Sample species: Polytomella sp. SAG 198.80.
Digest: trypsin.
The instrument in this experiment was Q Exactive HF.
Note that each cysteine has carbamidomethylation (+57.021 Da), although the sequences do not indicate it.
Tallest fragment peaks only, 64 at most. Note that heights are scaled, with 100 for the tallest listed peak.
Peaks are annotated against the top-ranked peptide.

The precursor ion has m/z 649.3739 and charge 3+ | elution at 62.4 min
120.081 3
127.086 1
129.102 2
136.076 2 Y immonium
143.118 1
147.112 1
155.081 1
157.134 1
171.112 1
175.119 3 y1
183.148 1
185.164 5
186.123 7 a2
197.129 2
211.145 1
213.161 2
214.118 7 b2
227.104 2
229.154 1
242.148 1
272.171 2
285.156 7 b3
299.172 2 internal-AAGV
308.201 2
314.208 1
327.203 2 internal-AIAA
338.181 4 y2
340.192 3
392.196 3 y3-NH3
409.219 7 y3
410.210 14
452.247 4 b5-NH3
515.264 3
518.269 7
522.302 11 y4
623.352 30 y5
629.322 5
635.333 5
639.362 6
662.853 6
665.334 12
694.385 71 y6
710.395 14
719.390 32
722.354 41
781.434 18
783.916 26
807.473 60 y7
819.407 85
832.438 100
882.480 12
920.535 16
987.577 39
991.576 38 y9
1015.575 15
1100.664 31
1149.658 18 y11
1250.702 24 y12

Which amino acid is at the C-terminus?
Arginine, i.e. R.

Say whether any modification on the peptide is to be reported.
Modifications to report: none.

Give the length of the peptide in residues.
Its length is 20 residues.

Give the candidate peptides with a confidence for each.
* NVAIAAGVTSAALLATIAYR - 0.99